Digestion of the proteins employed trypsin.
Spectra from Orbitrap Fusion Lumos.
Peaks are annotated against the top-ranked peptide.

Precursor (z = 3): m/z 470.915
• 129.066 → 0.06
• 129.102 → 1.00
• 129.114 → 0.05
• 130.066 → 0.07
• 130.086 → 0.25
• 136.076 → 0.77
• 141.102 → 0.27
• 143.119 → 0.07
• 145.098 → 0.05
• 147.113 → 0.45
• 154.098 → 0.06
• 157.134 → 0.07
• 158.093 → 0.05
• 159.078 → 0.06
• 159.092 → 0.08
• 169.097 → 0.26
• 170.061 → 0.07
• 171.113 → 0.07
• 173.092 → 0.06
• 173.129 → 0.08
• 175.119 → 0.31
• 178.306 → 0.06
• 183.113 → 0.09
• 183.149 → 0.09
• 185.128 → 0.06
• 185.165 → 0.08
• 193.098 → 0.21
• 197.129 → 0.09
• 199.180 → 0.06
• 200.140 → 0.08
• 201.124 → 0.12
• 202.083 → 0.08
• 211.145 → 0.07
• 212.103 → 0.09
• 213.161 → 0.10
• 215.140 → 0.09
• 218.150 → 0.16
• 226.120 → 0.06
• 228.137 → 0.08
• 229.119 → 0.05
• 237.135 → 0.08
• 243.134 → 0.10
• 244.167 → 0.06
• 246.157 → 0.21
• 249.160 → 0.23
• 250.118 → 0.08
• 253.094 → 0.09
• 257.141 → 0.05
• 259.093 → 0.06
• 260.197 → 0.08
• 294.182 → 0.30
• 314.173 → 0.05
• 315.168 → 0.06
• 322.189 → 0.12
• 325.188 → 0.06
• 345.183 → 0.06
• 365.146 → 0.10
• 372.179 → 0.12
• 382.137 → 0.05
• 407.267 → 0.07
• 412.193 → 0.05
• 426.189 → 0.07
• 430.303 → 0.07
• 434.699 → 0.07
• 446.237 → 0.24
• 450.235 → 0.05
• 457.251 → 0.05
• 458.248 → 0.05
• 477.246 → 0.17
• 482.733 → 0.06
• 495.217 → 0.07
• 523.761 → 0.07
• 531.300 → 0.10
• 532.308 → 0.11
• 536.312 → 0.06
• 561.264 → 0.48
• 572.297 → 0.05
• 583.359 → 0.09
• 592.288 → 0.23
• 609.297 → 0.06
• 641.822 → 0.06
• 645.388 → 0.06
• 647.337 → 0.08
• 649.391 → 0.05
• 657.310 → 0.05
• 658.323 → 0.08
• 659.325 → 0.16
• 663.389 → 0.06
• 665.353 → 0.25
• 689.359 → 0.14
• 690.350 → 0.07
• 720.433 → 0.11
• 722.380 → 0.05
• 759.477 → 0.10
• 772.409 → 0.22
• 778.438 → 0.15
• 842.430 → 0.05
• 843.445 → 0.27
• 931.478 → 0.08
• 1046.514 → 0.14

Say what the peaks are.
y_1 175.119
y_2 246.157
y_4 446.237
y_5 561.264
y_6 689.359
y_6^2+ 345.183
y_8 931.478
y_9 1046.514
y_9^2+ 523.761
y_10^2+ 592.288
y_11^2+ 641.822
b_5 609.297
b_6 722.380
y_1-17 158.093
b_2-17 211.145
immonium R 129.114

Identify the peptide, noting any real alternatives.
{"KVHDEIKDAEAR": "very strong"}

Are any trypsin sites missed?
Yes, 2; the enzyme did not cut after K1 and K7.